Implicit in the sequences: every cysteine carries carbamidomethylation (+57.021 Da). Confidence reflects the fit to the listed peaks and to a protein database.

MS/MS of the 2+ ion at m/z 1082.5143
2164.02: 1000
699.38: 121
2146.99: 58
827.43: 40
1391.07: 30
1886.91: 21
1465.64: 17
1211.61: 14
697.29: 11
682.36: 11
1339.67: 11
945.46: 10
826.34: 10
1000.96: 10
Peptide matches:
  NYYQQQQQQQQPQNNVK (confidence 0.90)
Formula: C91H138N30O32 | Precursor mass error: +2.2 ppm | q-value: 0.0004 | Precursor neutral mass: 2163.014 Da | Residues the ladder does not order: N1-Y2, Y3-Q5, P12-K17
Peaks accounted for: y(6)-NH3 682.36, b(5) 697.29, y(6) 699.38, y(7) 827.43, y(10) 1211.61, y(11) 1339.67, b(11) 1465.64, y(15) 1886.91, precursor 2164.02

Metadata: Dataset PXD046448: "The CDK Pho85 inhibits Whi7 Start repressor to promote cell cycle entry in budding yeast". The sample under study is from Saccharomyces cerevisiae. Proteins were cut into peptides with trypsin.